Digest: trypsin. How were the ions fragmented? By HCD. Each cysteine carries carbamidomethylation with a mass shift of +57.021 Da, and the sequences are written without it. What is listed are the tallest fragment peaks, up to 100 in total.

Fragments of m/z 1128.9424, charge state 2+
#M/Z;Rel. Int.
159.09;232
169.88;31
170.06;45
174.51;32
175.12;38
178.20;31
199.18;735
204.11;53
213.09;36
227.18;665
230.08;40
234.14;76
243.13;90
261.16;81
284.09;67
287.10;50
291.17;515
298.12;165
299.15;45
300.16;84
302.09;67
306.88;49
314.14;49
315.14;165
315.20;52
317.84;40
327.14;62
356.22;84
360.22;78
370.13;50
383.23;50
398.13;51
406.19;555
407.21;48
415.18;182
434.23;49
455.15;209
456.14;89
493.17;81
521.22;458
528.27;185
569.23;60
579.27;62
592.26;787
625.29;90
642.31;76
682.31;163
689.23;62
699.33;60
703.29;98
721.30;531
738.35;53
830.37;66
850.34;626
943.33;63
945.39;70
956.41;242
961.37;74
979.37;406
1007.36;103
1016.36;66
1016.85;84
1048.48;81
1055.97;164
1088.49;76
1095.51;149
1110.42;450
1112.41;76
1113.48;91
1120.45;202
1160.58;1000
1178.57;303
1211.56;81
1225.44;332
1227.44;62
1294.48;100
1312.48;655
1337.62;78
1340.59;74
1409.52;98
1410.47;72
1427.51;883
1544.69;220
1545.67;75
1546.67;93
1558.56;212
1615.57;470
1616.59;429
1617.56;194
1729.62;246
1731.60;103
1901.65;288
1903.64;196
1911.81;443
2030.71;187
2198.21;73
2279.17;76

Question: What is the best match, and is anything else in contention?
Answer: ILEGDNGMDSDMEEEADDGSK (0.99)

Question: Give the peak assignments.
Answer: y2 +SK 234.14, y3 +G 291.17, y4 +D 406.19, y5 +D 521.22, y6 +A 592.26, y7 +E 721.30, y8 +E 850.34, y9 +E 979.37, y10 +M 1110.42, y11 +D 1225.44, y12 +S 1312.48, y13 +D 1427.51, y14 +M 1558.56, y15 +G 1615.57, y16 +N 1729.62, y18 +GD 1901.65, y19 +E 2030.71, b2 +IL 227.18, b3 +E 356.22, b5 +GD 528.27, b6 +N 642.31, b7 +G 699.33, b8 +M 830.37, b9 +D 945.39, y7-18 703.29, y9-18 961.37, y12-18 1294.48, y13-18 1409.52, y13-17 1410.47, y19-17(2+) 1007.36, b6-17 625.29, b7-17 682.31, a2 199.18, int(DN) 230.08, int(LE) 243.13, int(EGD-18) 284.09, int(GDN) 287.10, int(LEG) 300.16, int(EGD) 302.09, int(LEGD) 415.18